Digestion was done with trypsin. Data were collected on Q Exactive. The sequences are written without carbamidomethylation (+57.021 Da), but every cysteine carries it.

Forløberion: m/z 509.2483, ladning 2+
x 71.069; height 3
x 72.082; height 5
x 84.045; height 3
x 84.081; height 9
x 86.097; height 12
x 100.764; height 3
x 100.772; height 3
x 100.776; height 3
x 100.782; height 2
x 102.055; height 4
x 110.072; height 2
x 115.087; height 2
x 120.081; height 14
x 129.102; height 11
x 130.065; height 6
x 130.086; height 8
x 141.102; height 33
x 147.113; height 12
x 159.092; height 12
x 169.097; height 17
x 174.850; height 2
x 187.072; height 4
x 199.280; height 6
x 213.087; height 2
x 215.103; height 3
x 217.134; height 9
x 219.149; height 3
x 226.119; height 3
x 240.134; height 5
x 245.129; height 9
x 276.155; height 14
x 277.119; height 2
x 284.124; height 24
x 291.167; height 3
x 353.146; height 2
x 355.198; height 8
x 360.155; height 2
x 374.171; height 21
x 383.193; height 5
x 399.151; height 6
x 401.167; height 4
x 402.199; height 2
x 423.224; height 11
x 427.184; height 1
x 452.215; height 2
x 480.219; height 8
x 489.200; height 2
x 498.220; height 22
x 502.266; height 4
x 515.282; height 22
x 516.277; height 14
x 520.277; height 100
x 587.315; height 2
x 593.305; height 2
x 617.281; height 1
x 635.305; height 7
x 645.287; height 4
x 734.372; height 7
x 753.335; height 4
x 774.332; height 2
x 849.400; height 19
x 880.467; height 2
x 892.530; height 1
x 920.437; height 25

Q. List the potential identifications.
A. PADVDPFEK (very strong)

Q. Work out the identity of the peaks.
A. 72.08 (immonium V) | 84.05 (immonium E-H2O) | 84.08 (immonium K-NH3) | 102.06 (immonium E) | 120.08 (immonium F) | 129.10 (y1-H2O) | 130.09 (y1-NH3) | 141.10 (a2) | 147.11 (y1) | 169.10 (b2) | 187.07 (AD internal) | 213.09 (DP internal) | 215.10 (DV internal) | 217.13 (PF-CO internal) | 245.13 (PF internal) | 276.16 (y2) | 277.12 (FE internal) | 284.12 (b3) | 355.20 (a4) | 360.16 (DPF internal) | 374.17 (PFE internal) | 383.19 (b4) | 401.17 (ADVD internal) | 423.22 (y3) | 427.18 (DVDP internal) | 489.20 (DPFE internal) | 498.22 (b5) | 502.27 (y4-H2O) | 520.28 (y4) | 635.31 (y5) | 734.37 (y6) | 849.40 (y7) | 920.44 (y8)

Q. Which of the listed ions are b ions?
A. b2, b3, b4 and b5.

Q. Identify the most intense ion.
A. m/z 520.277 corresponds to y4, i.e. the last 4 residues (PFEK), charge 1+.